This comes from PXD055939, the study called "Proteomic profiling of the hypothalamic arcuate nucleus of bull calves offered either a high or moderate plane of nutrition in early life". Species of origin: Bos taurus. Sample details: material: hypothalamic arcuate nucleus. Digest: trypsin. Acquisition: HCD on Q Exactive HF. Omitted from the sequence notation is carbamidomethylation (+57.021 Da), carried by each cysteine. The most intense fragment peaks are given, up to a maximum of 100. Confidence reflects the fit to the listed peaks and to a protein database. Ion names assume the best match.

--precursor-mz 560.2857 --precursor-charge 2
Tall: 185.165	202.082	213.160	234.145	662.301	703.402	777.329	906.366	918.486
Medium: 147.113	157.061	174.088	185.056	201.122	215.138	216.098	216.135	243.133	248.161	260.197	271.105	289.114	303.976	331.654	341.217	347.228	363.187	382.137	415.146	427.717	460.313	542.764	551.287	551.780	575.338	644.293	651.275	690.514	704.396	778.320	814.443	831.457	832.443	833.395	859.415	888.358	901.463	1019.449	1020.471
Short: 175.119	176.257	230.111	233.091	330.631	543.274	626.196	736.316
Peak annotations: {"147.11": "y1", "234.15": "y2", "347.23": "y3", "460.31": "y4", "575.34": "y5", "703.40": "y6", "831.46": "y7", "918.49": "y8", "202.08": "b2", "289.11": "b3", "216.14": "y2-H2O", "814.44": "y7-NH3", "901.46": "y8-NH3", "185.06": "b2-NH3", "271.11": "b3-H2O", "174.09": "a2", "551.29": "p-H2O++", "551.78": "p-NH3++"}
Call: SNSQQDIISK
P(correct): 99%
Modified residues: none; Chemical formula: C45H78N14O19; Calculated mass: 1118.5568 Da; Precursor error: +0.1 ppm; Matched intensity: 35%; Bonds covered: 8 of 9; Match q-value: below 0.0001; Protein's organism: Bos taurus; Order not fixed by the main ion series: S1-N2
Apparently also in the isolation window: VLEDPSDDTK/2 at m/z 559.76, with b2 213.16, y2 248.16, y3 363.19, y6 662.30, y7 777.33, y8 906.37, y9 1019.45